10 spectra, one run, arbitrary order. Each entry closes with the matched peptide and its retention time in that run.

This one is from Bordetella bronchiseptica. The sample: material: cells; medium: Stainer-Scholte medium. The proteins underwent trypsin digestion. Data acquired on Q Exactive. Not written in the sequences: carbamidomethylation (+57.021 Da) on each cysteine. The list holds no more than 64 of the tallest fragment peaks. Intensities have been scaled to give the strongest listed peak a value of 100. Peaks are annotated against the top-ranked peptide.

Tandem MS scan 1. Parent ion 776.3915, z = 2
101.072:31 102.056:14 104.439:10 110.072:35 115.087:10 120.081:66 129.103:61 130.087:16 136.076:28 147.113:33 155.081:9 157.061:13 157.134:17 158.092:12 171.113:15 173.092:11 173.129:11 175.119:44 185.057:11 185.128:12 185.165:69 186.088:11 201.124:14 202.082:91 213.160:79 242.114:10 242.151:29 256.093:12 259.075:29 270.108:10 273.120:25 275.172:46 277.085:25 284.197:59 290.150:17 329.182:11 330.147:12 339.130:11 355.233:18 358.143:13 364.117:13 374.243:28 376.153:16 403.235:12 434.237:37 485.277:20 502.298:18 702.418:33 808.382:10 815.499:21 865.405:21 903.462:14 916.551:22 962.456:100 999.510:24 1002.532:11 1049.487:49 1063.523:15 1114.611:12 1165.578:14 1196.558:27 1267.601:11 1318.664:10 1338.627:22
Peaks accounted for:
imm(Q)	101.072
y1-H2O	129.103
y1-NH3	130.087
y1	147.113
b2-NH3	185.057
y2-NH3	201.124
b2	202.082
b3-NH3	256.093
b3	273.120
y3	275.172
internal SIQ	329.182
internal TDM(+15.99)	364.117
y4	374.243
y5-NH3	485.277
y5	502.298
y7	702.418
y8	815.499
y9	916.551
y11-CH4SO	1114.611
Match: SNATDM(+15.99)TLSIQVGAK, very strong, 99%
Eluted at 117.3 min

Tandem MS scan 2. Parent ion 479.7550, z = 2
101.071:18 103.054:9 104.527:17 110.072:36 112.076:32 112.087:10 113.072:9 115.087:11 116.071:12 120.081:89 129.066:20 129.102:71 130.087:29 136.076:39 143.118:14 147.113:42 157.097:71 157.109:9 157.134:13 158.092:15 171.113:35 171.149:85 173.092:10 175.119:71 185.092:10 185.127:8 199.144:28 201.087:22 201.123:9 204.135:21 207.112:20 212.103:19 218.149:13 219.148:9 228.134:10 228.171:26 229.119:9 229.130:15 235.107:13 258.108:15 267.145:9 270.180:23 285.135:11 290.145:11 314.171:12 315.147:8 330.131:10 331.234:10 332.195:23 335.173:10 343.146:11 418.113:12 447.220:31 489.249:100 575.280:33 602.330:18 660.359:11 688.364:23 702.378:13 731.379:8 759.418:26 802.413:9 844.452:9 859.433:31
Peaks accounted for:
a2	129.102
y1-NH3	130.087
y1	147.113
b2	157.097
internal PGG	212.103
b3	228.134
internal GAE	258.108
internal AEL	314.171
y3	335.173
internal PGGM	343.146
y5	489.249
y6	602.330
y7	731.379
y8	802.413
y9	859.433
Match: VGAELPGGMK, very strong, 99%
Eluted at 87.7 min

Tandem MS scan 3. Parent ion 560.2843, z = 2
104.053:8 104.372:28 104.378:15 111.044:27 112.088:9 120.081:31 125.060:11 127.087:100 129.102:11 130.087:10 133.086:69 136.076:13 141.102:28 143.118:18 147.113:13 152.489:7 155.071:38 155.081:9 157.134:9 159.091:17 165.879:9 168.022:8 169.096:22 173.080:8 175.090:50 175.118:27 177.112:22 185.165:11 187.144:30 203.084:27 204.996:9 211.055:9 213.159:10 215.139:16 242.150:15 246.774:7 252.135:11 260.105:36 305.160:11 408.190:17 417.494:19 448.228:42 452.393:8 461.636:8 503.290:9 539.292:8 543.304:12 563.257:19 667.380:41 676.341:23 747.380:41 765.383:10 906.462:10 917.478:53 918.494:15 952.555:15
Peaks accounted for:
imm(M)	104.053
imm(R-NH3)	112.088
imm(W)	159.091
a2	175.090
y1	175.118
b2	203.084
internal GLA	242.150
b3	260.105
y3	448.228
b6-H2O	539.292
y4	563.257
y5	676.341
y6	747.380
y8	917.478
Match: AMGLAIDWSR, very strong, 99%
Eluted at 171.4 min

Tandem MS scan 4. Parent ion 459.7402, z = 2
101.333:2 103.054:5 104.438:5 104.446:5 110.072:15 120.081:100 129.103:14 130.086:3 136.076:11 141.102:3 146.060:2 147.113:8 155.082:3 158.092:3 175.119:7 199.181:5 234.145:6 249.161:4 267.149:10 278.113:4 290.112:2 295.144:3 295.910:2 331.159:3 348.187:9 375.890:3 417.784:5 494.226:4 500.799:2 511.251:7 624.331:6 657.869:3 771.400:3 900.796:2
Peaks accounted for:
imm(F)	120.081
y1-H2O	129.103
y1-NH3	130.086
imm(Y)	136.076
y1	147.113
y2	234.145
a2	267.149
internal YN	278.113
b2	295.144
y3-NH3	331.159
y3	348.187
y4-NH3	494.226
y4	511.251
y5	624.331
y6	771.400
Match: FFIYNSK, very strong, 99%
Eluted at 113.2 min

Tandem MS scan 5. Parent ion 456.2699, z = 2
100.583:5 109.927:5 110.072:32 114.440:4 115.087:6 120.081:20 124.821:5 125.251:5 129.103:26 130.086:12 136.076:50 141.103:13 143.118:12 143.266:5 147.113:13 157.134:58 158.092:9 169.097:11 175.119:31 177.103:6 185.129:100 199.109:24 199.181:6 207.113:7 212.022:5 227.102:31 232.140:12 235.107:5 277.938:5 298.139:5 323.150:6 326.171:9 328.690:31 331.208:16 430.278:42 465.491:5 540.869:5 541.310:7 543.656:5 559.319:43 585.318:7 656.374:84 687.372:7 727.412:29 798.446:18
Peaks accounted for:
internal AP-CO	141.103
a2	157.134
y1-NH3	158.092
internal AP	169.097
y1	175.119
b2	185.129
internal PE-CO	199.109
internal PE	227.102
y2	232.140
internal APE	298.139
internal PEV	326.171
y6++	328.690
y3	331.208
y4	430.278
y5-H2O	541.310
y5	559.319
y6	656.374
y7	727.412
y8	798.446
Match: LAAPEVVGR, very strong, 99%
Eluted at 89.8 min

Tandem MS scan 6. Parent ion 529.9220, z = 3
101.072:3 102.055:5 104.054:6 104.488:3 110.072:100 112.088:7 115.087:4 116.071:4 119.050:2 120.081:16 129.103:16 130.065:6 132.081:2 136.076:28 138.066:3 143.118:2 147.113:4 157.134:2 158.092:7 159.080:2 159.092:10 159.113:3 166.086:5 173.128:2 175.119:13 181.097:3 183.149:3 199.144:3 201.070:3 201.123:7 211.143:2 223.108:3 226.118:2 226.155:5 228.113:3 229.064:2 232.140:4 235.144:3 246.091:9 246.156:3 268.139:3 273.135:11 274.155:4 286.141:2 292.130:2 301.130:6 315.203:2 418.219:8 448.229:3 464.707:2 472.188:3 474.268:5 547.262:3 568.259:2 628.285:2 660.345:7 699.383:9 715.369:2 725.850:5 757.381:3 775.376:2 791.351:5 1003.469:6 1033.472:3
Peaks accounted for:
imm(Q)	101.072
imm(E)	102.055
imm(M)	104.054
imm(H)	110.072
imm(R-NH3)	112.088
imm(Y)	136.076
y1-NH3	158.092
imm(W)	159.092
y1	175.119
y2	232.140
a2	273.135
internal YQ	292.130
b2	301.130
y3	418.219
internal YQR	448.229
b7++	464.707
y4	547.262
b4-NH3	568.259
y5	660.345
y11++	725.850
y6	775.376
y8	1003.469
Match: HYQRPMDIEWGR, very strong, 99%
Eluted at 95.9 min

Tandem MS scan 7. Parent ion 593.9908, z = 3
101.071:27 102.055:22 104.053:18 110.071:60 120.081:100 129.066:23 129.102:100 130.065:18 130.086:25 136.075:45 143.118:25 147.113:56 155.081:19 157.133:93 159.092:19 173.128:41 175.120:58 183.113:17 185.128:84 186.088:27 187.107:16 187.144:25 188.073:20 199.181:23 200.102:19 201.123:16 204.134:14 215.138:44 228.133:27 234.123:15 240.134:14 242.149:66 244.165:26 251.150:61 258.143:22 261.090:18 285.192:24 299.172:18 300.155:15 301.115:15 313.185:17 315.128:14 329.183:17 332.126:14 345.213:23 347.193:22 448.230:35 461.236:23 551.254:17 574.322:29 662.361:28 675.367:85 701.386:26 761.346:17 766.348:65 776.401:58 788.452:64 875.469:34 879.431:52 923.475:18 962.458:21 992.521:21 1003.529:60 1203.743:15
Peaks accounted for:
imm(Q)	101.071
imm(E)	102.055
imm(H)	110.071
y1-H2O	129.102
y1-NH3	130.086
y1	147.113
b2	251.150
y2-H2O	258.143
internal LNA	299.172
internal QGD	301.115
internal NAE	315.128
y3-H2O	329.183
y3	347.193
b4-H2O	448.230
y4	461.236
y5	574.322
y6	675.367
b7	766.348
y7	788.452
b8	879.431
b9	992.521
Match: LHTNQGDIIITLNAEK, very strong, 99%
Eluted at 137.7 min

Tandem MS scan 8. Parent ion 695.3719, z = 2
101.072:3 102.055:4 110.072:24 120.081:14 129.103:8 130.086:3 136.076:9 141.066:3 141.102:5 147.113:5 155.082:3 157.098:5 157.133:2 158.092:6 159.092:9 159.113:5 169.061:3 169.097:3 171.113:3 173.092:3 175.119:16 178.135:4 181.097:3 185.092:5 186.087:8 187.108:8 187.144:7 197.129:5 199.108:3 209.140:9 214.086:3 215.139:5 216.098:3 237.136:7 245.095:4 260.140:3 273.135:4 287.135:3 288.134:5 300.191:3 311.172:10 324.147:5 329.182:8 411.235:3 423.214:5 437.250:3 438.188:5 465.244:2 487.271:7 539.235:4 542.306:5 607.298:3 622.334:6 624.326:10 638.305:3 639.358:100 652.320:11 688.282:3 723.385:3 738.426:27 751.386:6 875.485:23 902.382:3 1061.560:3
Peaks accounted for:
imm(H)	110.072
internal GV-CO	129.103
internal PG	155.082
internal GV	157.098
y1-NH3	158.092
imm(W)	159.092
y1	175.119
a2	187.144
b2-H2O	197.129
internal HV-CO	209.140
b2	215.139
internal TN	216.098
internal HV	237.136
b3-H2O	311.172
internal WH	324.147
b3	329.182
y4-NH3	411.235
internal WHV	423.214
internal NWH	438.188
internal PGGPGV	465.244
internal TNWH	539.235
y6	542.306
y7-NH3	622.334
a5	624.326
y7	639.358
b5	652.320
y8	738.426
b6	751.386
y9	875.485
y10	1061.560
Match: ITNWHVPGGPGVR, very strong, 99%
Eluted at 103.7 min

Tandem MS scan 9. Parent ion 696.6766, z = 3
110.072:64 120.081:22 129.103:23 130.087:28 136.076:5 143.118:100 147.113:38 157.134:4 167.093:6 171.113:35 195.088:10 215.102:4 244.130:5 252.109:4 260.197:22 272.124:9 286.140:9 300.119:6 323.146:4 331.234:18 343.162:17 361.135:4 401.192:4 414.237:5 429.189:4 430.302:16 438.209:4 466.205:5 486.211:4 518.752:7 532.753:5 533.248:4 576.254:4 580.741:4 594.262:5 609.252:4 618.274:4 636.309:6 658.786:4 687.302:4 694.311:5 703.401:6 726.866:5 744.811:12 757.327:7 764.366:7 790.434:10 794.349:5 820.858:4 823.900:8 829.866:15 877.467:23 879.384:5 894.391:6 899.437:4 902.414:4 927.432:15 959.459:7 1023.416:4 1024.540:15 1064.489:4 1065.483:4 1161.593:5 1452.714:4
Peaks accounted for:
imm(H)	110.072
imm(F)	120.081
y1-H2O	129.103
y1-NH3	130.087
imm(Y)	136.076
a2	143.118
y1	147.113
internal GH-CO	167.093
b2	171.113
internal GH	195.088
internal VD	215.102
internal GHG	252.109
y2	260.197
internal VDG	272.124
b3	286.140
internal GHGA	323.146
y3	331.234
b4	343.162
internal SGTD	361.135
internal HGAY	429.189
y4	430.302
b11++	532.753
b7	636.309
y7	703.401
y14++	726.866
b9	764.366
y8	790.434
b17-H2O++	820.858
y16++	823.900
b17++	829.866
y9	877.467
a10	899.437
b10	927.432
y19++	959.459
y10	1024.540
b11	1064.489
y11	1161.593
y14	1452.714
Match: AVDGVGHGAYHFSSGTDVAIK, very strong, 99%
Eluted at 109.0 min

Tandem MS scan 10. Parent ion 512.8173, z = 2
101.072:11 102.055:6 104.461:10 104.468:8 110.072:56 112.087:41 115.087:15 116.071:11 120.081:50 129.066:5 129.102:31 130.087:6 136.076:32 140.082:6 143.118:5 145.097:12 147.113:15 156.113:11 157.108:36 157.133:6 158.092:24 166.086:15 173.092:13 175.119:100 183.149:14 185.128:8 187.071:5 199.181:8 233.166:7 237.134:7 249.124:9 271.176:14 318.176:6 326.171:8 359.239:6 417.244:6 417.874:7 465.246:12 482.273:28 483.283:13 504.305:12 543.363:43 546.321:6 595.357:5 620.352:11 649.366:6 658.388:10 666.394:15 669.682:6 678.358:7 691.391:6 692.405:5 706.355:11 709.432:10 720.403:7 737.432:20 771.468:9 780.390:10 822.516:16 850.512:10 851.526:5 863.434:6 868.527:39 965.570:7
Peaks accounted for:
imm(R-NH3)	112.087
y1-H2O	157.108
y1-NH3	158.092
y1	175.119
b2-NH3	237.134
y2-NH3	271.176
internal PLD	326.171
y3	359.239
b8-NH3++	417.244
b4-NH3	465.246
b4	482.273
p-NH3++	504.305
y5	543.363
b5	595.357
b6-NH3	649.366
y6	658.388
b6	666.394
a7	709.432
b7-NH3	720.403
b7	737.432
y7	771.468
a8	822.516
b8	850.512
y8	868.527
Match: RPLDLAALR, very strong, 99%
Eluted at 104.2 min